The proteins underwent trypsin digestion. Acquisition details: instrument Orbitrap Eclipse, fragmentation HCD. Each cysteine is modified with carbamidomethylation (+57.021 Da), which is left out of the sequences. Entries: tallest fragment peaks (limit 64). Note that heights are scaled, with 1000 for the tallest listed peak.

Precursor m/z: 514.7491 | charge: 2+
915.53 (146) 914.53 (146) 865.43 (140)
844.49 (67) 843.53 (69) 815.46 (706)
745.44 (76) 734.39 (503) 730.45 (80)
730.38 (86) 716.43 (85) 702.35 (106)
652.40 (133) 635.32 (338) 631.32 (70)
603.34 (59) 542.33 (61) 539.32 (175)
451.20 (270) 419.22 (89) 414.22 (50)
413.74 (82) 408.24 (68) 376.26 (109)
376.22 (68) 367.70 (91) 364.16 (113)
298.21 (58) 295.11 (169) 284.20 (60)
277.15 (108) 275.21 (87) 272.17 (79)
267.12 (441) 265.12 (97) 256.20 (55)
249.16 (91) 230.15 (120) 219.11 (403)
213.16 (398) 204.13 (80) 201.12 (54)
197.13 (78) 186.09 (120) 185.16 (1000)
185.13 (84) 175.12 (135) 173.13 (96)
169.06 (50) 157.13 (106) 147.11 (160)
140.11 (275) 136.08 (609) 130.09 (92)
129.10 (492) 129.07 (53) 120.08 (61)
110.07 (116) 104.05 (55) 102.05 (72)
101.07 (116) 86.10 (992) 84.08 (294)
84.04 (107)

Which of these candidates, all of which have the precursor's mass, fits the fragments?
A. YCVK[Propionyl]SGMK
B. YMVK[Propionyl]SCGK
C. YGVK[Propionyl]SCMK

B, peptide YMVK[Propionyl]SCGK. Matches (b and y ions) = 2 for A, 9 for B and 2 for C.

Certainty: probable, 90%
Peak labels:
- 84.08: imm. K-17
- 104.05: imm. M
- 129.10: y1-18
- 130.09: y1-17
- 136.08: imm. Y
- 147.11: y1
- 204.13: y2
- 267.12: a2
- 295.11: b2
- 364.16: y3
- 367.70: y6^2
- 451.20: y4
- 635.32: y5
- 734.39: y6
- 865.43: y7